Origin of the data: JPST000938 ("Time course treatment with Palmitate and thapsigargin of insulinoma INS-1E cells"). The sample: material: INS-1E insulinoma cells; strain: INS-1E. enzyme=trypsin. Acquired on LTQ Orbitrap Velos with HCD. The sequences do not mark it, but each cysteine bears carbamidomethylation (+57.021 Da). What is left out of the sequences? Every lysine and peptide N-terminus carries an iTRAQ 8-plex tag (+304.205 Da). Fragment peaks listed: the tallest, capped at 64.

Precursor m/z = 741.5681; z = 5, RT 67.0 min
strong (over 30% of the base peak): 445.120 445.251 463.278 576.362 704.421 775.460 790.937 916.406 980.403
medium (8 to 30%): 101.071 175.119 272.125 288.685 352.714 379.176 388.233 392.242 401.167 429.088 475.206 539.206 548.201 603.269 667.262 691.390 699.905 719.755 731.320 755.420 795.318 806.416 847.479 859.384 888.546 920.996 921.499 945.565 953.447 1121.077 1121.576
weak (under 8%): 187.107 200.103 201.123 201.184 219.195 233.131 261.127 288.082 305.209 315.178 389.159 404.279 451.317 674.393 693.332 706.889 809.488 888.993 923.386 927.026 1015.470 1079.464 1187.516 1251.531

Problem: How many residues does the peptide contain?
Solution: Residue count: 33.

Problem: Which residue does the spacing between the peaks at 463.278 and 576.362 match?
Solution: Observed 113.084, residue mass 113.084, matched to leucine or isoleucine (L/I).

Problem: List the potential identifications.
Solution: SALQAIGVEAHQAIM(ox)IGDDIVGDVGGAQQCGM(ox)R 0.99

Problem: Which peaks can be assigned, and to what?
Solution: 445.251: internal AIM(ox)I, 463.278: b2, 775.460: b5, 576.362: b3, 916.406: y9-CH4SO, 790.937: b13^2, 704.421: b4, 980.403: y9, 921.499: b15^2 isotope, 847.479: b14^2, 920.996: b15^2, 755.420: b12^2, 1121.576: b19^2 isotope, 539.206: y4, 401.167: internal IGDD, 272.125: internal VGD, 667.262: y5, 603.269: y5-CH4SO, 101.071: imm Q, 379.176: y3, 859.384: y8-CH4SO, 475.206: y4-CH4SO, 795.318: y6, 888.546: b6, 175.119: y1, 1121.077: b19^2, 731.320: y6-CH4SO, 691.390: b11^2, 392.242: b1, 945.565: b7, 923.386: y8, 1187.516: y12-CH4SO, 288.082: internal GDD, 1015.470: y10-CH4SO, 315.178: y3-CH4SO, 305.209: whole tag, 261.127: internal IM(ox), 233.131: internal IM(ox)-CO, 1251.531: y12, 200.103: internal QA, 1079.464: y10